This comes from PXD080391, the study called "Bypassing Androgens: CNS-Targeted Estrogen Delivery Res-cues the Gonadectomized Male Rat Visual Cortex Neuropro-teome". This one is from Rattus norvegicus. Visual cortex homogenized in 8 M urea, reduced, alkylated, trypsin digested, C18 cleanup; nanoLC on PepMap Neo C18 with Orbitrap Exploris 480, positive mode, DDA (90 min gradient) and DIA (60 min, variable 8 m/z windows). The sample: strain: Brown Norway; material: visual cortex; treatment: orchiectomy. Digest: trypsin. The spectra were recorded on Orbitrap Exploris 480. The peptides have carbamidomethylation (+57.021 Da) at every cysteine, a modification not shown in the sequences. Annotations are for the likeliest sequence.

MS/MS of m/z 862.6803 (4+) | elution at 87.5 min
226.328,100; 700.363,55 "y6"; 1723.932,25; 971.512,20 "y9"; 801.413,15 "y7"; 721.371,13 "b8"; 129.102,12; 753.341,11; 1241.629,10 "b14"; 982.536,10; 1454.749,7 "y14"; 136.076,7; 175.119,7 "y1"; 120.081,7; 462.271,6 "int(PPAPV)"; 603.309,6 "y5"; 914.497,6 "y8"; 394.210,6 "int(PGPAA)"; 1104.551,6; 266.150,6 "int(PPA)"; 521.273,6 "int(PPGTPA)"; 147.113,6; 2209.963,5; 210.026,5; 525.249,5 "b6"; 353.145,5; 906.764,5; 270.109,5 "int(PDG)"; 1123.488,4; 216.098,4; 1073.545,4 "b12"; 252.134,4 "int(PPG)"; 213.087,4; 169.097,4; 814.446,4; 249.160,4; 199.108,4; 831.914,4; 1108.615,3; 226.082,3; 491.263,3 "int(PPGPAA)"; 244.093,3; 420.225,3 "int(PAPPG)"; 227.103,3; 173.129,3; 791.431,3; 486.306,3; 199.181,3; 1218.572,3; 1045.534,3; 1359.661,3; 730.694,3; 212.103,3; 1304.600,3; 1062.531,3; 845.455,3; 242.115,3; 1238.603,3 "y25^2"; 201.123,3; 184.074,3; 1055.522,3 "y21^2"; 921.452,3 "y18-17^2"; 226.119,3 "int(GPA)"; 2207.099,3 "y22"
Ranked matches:
1. GAMPPAPVPPGTPAPPGPAAMMPDGTLGLTPPTTER [probable]
PTMs: none
Molecular formula: C152H243N39O46S3
Error: -3.4 ppm
Intensity explained: 41%
Cleavages seen: 13 of 35
Observed mass: 3446.692 Da
Order not fixed by the main ion series: G1-A6, P7-V8, P9-G11, P13-A14, P16-M22, P23-L27, P32-E35